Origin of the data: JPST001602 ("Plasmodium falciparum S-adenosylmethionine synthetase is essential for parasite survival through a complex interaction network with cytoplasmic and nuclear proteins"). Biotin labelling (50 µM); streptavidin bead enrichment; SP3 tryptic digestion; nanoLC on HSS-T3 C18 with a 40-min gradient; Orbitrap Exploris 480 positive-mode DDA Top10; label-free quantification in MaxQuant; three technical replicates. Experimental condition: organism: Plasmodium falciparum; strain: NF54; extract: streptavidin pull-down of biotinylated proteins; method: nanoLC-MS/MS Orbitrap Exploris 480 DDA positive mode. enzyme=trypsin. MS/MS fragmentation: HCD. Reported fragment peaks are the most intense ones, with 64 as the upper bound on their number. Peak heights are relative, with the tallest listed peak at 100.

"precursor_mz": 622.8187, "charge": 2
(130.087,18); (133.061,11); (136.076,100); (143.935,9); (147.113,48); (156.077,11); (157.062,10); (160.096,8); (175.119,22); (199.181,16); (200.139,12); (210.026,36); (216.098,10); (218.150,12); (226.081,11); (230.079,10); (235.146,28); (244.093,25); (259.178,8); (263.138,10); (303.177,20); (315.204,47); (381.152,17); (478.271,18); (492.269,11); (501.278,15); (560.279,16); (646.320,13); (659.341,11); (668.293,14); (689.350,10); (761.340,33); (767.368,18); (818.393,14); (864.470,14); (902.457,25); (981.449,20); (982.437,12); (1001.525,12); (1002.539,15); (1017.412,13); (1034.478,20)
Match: DQHSSLVYPAK
Probability correct: 0.99
Modifications: none | Theoretical neutral mass: 1243.6197 Da | Explained intensity: 54% | Bond coverage: 7 of 10 | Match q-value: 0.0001
Fragment matches: 136.076: imm Y; 147.113: y1; 315.204: y3; 235.146: int(VY-CO); 244.093: b2; 478.271: y4; 767.368: b7; 130.087: y1-NH3; 381.152: b3; 501.278: y9^2; 864.470: y8; 668.293: b6; 218.150: y2; 200.139: y2-H2O; 492.269: y9-H2O^2; 226.081: b2-H2O; 216.098: a2; 263.138: int(VY)